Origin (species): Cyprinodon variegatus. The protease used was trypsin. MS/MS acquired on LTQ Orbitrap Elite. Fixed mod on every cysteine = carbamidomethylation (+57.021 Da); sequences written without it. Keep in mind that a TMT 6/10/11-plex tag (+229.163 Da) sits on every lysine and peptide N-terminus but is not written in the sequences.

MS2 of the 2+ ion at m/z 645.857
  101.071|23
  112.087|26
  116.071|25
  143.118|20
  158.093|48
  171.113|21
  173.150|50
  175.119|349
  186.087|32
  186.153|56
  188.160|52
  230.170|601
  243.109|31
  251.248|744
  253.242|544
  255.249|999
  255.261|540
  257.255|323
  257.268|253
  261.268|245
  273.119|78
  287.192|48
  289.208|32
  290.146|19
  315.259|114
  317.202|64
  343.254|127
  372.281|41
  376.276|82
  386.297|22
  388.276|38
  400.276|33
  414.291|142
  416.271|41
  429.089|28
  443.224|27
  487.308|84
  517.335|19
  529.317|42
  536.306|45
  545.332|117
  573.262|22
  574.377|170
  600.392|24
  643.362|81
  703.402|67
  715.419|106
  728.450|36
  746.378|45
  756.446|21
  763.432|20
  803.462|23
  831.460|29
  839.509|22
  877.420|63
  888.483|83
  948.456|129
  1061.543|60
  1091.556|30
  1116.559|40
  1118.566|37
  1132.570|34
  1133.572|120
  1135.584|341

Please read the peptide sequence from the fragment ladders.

Precursor m/z 645.857 at 2+ works out to 1289.699 Da neutral mass.

We read the y series from the C-terminus, starting from water plus a proton (19.018):
y1 175.119: +156.101 = R
y2 290.146: +115.027 = D
y? 746.378: +456.232 = a gap, not read here
y? 877.420: +131.042 = M
y? 948.456: +71.036 = A
Remainder from the last y ion to MH+: 342.25 = L/I with the terminal +229.16

With a proton (1.007) as the starting point, the b ladder from the N-terminus reads:
b1 343.254: +342.247 = L/I with the terminal +229.16
b2 414.291: +71.037 = A
b3 545.332: +131.041 = M
b5 703.402: +158.070 = a gap that could be A + S, or G + T
b6 831.460: +128.058 = Q
b7 888.483: +57.023 = G
Gap from the last b ion to MH+ - H2O: 384.21 = a gap, not read here

The complement of y 290.146 lies 113.08 from b 888.483: L/I

Result: LAM<158.070>QGLDR, incomplete where a mass is shown. L = Leu or Ile.

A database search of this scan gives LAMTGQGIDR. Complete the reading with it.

158.070: TG, 158.069 by calculation
The whole peptide comes to 1289.696 Da, against 1289.699 measured.

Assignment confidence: confident, 99%
Assignments:
  101.071 imm. Q
  112.087 imm. R-17
  158.093 y1-17
  175.119 y1
  230.170 whole tag
  273.119 y2-17
  290.146 y2
  315.259 a1
  343.254 b1
  386.297 a2
  414.291 b2
  443.224 y4-17
  517.335 a3
  545.332 b3
  703.402 b5
  746.378 y7
  803.462 a6
  831.460 b6
  877.420 y8
  888.483 b7
  948.456 y9
Likely also present: GLENICK (2+, m/z 646.38): y1 376.276, b2 400.276, b3 529.317, y2 536.306, b4 643.362, b5 756.446, y4 763.432